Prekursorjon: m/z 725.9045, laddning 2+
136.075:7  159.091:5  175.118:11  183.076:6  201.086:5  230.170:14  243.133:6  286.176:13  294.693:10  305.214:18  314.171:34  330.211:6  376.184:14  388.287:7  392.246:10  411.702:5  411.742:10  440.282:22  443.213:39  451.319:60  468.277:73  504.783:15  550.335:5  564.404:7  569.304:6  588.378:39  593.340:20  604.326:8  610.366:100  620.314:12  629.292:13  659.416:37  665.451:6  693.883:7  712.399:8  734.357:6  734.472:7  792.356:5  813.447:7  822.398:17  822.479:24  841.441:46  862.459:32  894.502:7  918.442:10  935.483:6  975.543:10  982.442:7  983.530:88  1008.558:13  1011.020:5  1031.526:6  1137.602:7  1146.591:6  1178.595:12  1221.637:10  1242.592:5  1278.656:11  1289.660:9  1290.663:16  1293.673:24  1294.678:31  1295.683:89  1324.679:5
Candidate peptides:
1) (tmtpro)-YPFEPPQIR, probability 98%
Precursor error: +0.2 ppm
Share of listed intensity explained: 34%
Bond coverage: 4 of 8
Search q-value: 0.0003
Species: Homo sapiens
Precursor neutral mass: 1449.794 Da
Matched peaks: {"y1+": 175.118, "y5+": 610.366, "y8+": 983.530, "b1+": 468.277, "b3+": 712.399, "b4+": 841.441, "y5-NH3+": 593.340, "a1+": 440.282, "a4+": 813.447, "immonium Y": 136.075, "intact tag": 305.214}

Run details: Sample species: Homo sapiens. Cell pellets lysed in NP-40 buffer with protease and phosphatase inhibitors; 50 µg protein trypsin-digested, TMTpro labelled, fractionated, and analysed on an Orbitrap Fusion Lumos with MS2 acquisition. Sample conditions: strain: GSC456; material: glioblastoma stem cells; health: glioblastoma; fraction: 04. The digestion used trypsin. Mass spectrometer Orbitrap Fusion Lumos, fragmentation HCD.